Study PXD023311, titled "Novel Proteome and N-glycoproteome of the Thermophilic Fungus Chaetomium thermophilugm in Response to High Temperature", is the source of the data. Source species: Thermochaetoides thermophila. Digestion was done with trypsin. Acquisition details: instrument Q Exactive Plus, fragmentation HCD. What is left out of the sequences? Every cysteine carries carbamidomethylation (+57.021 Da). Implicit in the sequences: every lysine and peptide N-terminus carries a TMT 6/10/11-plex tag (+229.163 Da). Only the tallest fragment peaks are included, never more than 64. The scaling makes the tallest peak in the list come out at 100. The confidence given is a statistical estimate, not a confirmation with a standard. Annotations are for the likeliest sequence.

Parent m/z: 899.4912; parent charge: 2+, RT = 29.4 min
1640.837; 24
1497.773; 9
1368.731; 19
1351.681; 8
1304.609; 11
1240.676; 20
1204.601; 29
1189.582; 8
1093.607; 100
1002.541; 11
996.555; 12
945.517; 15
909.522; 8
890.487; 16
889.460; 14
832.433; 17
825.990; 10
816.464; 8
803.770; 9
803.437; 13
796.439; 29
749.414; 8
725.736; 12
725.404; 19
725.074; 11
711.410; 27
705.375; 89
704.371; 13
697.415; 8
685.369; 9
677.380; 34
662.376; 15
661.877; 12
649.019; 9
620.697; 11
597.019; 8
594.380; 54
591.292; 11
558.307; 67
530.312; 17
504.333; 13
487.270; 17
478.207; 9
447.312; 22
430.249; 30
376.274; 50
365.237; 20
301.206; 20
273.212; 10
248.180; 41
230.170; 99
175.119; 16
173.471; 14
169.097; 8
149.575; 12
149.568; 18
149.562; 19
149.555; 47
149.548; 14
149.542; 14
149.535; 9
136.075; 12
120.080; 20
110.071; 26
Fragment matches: 1093.607 -> y8 | 230.170 -> intact tag | 705.375 -> b5 | 558.307 -> b4 | 594.380 -> y3 | 376.274 -> y1 | 677.380 -> a5 | 430.249 -> b2 | 796.439 -> y5 | 1204.601 -> b10 | 447.312 -> y2 | 120.080 -> immonium F | 1240.676 -> y9 | 301.206 -> b1 | 1368.731 -> y11 | 487.270 -> b3 | 530.312 -> a4 | 890.487 -> p-18^2 | 889.460 -> b7 | 996.555 -> y7 | 1002.541 -> b8 | 273.212 -> a1 | 1497.773 -> y12 | 909.522 -> y6 | 1351.681 -> b11
Candidate peptides:
1. AEGAFPSISDFAK (confidence 99%)
Mods: only the fixed ones; Mass error: -2.0 ppm; Matched intensity: 58%; Cleavages seen: 11 of 12; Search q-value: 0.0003; Source protein: Cyclin-like domain-containing protein (CTHT_0069020, G0SH78); Residues: 146-158; Measured neutral mass: 1796.968 Da; Order not shown by the fragments: S9-D10